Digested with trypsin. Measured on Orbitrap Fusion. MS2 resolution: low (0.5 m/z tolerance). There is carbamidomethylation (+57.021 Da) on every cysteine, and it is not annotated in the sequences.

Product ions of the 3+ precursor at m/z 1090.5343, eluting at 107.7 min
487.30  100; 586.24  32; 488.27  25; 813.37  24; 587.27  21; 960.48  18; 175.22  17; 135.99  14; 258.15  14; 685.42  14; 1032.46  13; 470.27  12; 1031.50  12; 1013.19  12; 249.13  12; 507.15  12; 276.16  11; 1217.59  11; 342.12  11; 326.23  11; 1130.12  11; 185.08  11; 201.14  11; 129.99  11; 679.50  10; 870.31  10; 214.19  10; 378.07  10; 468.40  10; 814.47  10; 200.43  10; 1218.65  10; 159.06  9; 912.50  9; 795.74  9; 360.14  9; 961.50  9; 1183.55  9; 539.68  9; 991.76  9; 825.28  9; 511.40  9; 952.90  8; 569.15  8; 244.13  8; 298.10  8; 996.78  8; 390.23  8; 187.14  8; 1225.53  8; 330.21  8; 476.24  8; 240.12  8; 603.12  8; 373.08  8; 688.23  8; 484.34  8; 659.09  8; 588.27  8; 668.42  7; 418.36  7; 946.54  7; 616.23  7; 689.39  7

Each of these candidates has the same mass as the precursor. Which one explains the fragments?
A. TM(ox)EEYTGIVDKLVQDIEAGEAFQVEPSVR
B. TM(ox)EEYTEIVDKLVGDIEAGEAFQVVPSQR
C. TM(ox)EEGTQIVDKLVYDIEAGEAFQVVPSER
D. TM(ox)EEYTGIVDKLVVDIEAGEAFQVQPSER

B, peptide TM(ox)EEYTEIVDKLVGDIEAGEAFQVVPSQR. The b and y ion matches total 10 for A, 16 for B, 11 for C and 6 for D.

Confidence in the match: very high, 99%
Marked peaks:
- imm(Y), 135.99
- y1, 175.22
- y4^2+, 244.13
- b2, 249.13
- b3-18, 360.14
- y3-17, 373.08
- b3, 378.07
- y3, 390.23
- y4-17, 470.27
- y4, 487.30
- y4 M+1, 488.27
- b4, 507.15
- y5, 586.24
- y6-17, 668.42
- y6, 685.42
- y7, 813.37
- y7 M+1, 814.47
- b15^2+, 870.31
- y8, 960.48
- y8 M+1, 961.50
- b17^2+, 991.76
- b8 or y19-18^2+, 1013.19
- y9, 1031.50
- y11, 1217.59
- y11 M+1, 1218.65